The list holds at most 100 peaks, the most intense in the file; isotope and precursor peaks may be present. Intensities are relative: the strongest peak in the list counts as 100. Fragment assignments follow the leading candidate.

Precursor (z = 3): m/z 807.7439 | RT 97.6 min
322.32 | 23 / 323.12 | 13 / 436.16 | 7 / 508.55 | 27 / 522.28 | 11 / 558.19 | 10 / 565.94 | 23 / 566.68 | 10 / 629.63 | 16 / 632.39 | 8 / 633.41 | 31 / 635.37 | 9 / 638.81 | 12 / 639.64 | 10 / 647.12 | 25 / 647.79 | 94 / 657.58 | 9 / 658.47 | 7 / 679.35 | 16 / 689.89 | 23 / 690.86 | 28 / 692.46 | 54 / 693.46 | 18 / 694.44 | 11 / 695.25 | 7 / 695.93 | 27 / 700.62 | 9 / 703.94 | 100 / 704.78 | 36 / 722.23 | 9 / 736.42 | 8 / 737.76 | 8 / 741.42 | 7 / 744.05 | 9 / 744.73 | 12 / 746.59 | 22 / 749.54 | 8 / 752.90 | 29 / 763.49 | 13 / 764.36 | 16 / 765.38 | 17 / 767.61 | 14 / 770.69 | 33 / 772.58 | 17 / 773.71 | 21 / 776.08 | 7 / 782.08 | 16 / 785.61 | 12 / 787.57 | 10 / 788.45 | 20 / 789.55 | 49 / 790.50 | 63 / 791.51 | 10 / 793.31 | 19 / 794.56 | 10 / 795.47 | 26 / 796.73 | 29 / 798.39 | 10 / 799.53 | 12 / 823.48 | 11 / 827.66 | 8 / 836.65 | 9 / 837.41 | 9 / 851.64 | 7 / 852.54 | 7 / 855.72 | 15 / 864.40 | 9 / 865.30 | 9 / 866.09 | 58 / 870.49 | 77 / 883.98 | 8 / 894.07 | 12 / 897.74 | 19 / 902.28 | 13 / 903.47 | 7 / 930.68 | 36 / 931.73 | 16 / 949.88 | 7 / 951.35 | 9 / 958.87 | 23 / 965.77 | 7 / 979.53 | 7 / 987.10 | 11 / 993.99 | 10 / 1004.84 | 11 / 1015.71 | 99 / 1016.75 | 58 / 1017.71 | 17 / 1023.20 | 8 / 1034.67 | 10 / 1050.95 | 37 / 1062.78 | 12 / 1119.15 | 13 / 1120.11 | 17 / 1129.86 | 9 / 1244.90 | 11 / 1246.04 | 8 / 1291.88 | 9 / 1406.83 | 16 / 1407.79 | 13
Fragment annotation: 322.32 = y2; 436.16 = b4; 508.55 = y9(2+); 522.28 = y4; 565.94 = b10(2+); 635.37 = y5; 692.46 = y6; 693.46 = y6+i; 703.94 = b12(2+); 787.57 = y7-H2O; 836.65 = y14(2+); 864.40 = b8; 883.98 = y15-H2O(2+); 894.07 = b16(2+); 993.99 = y17(2+); 1015.71 = y9; 1016.75 = y9+i; 1050.95 = b19(2+); 1119.15 = y19(2+); 1291.88 = y11; 1406.83 = b12; 1407.79 = b12+i
Rank 1: IANDNSLNHEYLPILGLAEFR, carrying a sodium ion in place of a proton (+21.982 Da) at an undetermined site (prob. 90%)
From protein: Aspartate aminotransferase, cytoplasmic (Got1, P05201); Protein positions: 61-81; Measured neutral mass: 2420.210 Da

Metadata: The origin of the sample is Mus musculus. The sample: strain: C57BL/6J; material: soleus muscle; treatment: hypergravity. Peptides were produced with trypsin as the protease. Instrument for these spectra: LTQ Orbitrap Elite. The fragment scans are low resolution (about ±0.5 m/z).